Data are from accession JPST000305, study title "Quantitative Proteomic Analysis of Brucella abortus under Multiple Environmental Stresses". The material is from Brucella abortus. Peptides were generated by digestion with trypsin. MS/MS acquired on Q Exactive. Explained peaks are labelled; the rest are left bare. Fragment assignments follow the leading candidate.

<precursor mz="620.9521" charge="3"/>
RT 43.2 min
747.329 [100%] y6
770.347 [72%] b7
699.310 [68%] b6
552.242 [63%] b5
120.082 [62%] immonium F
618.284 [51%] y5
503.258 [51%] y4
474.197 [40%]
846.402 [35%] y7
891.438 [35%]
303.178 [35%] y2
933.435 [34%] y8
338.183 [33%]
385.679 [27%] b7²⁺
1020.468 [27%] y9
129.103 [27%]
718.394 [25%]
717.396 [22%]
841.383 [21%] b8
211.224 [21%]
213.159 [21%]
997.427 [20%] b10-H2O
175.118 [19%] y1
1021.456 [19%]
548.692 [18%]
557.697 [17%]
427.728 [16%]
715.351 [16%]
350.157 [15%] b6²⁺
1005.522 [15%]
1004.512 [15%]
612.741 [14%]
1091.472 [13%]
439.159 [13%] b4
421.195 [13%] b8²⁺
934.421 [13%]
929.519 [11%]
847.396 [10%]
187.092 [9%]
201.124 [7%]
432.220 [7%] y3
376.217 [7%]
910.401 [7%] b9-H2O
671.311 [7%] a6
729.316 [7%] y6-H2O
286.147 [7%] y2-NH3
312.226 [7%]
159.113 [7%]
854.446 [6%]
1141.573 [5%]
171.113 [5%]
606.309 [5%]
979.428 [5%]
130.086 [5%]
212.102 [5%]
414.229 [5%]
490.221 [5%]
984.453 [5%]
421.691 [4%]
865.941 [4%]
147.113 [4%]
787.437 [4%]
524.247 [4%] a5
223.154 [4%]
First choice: HGDELFAASSVEDAEQR
Match probability: 99%
Theoretical neutral mass: 1859.8286 Da | Error: +3.2 ppm | Backbone bonds with an ion: 13 of 16 | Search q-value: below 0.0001 | Protein match: Acetyltransferase, GNAT family (BruAb2_0091, Q579Z2) | Position in protein: 33-49 | Organism: Brucella abortus | Precursor neutral mass: 1859.834 Da | Stretches of unproven order: H1-E4
Looks chimeric with: KGEGVFVHIGEVTEGTAK (3+), giving y1 at 147.113; y4 at 376.217; y6 at 606.309; b7 at 717.396; y9 at 891.438